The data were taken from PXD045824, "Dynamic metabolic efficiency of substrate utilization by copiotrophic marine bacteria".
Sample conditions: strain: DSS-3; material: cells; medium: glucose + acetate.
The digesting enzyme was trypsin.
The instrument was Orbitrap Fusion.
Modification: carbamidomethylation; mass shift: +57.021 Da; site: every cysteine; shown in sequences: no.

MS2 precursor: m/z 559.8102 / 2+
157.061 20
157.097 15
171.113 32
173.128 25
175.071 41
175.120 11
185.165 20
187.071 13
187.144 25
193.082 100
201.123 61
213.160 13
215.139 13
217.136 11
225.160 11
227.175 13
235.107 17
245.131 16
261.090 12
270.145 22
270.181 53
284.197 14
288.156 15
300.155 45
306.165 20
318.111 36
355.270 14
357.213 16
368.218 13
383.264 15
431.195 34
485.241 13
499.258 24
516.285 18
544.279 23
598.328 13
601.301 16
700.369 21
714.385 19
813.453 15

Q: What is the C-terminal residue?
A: Serine, i.e. S.

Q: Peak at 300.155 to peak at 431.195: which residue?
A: The step is 131.040; methionine (M) has residue mass 131.040 and matches it.

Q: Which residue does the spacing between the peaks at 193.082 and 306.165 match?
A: The difference is 113.083, which corresponds to leucine or isoleucine (L/I), residue mass 113.084.

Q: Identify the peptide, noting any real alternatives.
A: LGEMLLGVLSS
Estimated confidence: very high

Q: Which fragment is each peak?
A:
193.08 → y(2)
306.17 → y(3)
171.11 → b(2)
300.16 → b(3)
431.20 → b(4)
544.28 → b(5)
714.39 → b(7)
813.45 → b(8)
175.07 → y(2)-H2O
288.16 → y(3)-H2O
516.29 → a(5)
270.18 → int LGV
284.20 → int LLG
318.11 → int GEM
357.21 → int GVLS
383.26 → int LLGV